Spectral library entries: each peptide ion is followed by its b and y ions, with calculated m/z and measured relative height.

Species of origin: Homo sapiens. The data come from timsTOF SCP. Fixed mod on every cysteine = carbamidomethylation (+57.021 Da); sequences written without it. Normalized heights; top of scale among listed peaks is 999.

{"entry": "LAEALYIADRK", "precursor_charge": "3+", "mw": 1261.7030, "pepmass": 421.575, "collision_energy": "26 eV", "data": [[303.214, 423, "y2"], [314.171, 352, "b3"], [383.216, 530, "y6++"], [385.208, 510, "b4"], [418.241, 754, "y3"], [489.278, 556, "y4"], [602.362, 408, "y5"], [765.425, 999, "y6"], [878.509, 387, "y7"], [949.547, 622, "y8"]]}

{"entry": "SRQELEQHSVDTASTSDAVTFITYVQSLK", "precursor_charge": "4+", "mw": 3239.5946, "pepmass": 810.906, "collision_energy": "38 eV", "data": [[475.287, 493, "y4"], [501.242, 506, "b4"], [548.263, 765, "b9++"], [574.356, 579, "y5"], [597.797, 518, "b10++"], [655.310, 351, "b11++"], [737.419, 382, "y6"], [741.353, 438, "b13++"], [784.869, 154, "b14++"], [835.392, 999, "b15++"], [838.467, 814, "y7"], [878.908, 913, "b16++"], [936.422, 512, "b17++"], [951.551, 302, "y8"], [971.940, 826, "b18++"], [1021.475, 530, "b19++"]]}

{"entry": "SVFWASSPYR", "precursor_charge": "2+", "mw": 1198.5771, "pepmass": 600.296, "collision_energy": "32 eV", "data": [[334.176, 329, "b3"], [435.235, 449, "y3"], [520.255, 670, "b4"], [522.267, 443, "y4"], [591.293, 999, "b5"], [609.299, 607, "y5"], [680.336, 942, "y6"], [866.416, 348, "y7"], [1013.484, 310, "y8"]]}

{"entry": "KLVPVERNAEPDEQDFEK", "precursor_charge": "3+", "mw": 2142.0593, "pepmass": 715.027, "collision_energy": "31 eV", "data": [[341.255, 364, "b3"], [423.224, 468, "y3"], [504.219, 999, "y8++"], [568.825, 603, "b10++"], [666.309, 536, "y5"], [674.865, 432, "b12++"], [739.331, 520, "y12++"], [860.929, 479, "b15++"], [901.913, 479, "y15++"], [951.447, 401, "y16++"], [998.984, 354, "b17++"], [1007.432, 432, "y8"]]}